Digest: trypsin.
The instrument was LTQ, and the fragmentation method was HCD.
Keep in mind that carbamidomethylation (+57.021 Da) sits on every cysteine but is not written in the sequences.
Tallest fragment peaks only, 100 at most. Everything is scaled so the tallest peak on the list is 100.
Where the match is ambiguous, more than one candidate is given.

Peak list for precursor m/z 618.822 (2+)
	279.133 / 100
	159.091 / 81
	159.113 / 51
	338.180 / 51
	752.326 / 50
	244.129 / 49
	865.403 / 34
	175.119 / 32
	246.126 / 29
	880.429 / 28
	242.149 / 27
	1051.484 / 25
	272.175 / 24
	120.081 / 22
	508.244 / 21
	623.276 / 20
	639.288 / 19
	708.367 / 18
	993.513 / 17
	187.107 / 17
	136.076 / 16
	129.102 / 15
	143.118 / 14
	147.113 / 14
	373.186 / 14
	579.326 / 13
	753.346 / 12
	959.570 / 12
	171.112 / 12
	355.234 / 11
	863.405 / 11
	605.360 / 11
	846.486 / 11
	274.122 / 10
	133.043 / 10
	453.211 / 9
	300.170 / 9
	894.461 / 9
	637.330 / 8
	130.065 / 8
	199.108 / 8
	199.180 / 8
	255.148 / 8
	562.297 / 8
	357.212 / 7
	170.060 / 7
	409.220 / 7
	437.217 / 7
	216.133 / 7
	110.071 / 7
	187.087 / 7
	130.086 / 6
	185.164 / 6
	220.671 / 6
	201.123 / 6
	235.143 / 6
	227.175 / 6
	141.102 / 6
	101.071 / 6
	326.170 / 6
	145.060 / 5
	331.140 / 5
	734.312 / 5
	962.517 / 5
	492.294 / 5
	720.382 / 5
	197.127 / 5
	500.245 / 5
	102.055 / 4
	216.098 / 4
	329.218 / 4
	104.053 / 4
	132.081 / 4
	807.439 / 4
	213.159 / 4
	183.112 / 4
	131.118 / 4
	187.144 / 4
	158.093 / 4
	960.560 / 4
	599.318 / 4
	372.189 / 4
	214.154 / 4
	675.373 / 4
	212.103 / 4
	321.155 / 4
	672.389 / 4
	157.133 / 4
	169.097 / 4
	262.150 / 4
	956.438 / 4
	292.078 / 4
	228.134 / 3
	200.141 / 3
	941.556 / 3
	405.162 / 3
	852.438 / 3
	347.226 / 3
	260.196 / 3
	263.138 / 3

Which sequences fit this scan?
1. SGVIQLWDYR (very strong, 99%)

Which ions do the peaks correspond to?
y1	175.119
y2	338.180
y3	453.211
y4	639.288
y6	880.429
y7	993.513
b2	145.060
b3	244.129
b4	357.212
y1-NH3	158.093
y2-NH3	321.155
y6-NH3	863.405
a3	216.133
a4	329.218
internal IQL	355.234
imm(Q)	101.071
imm(Y)	136.076
imm(W)	159.091

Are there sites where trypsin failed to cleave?
None.

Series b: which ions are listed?
b2, b3 and b4.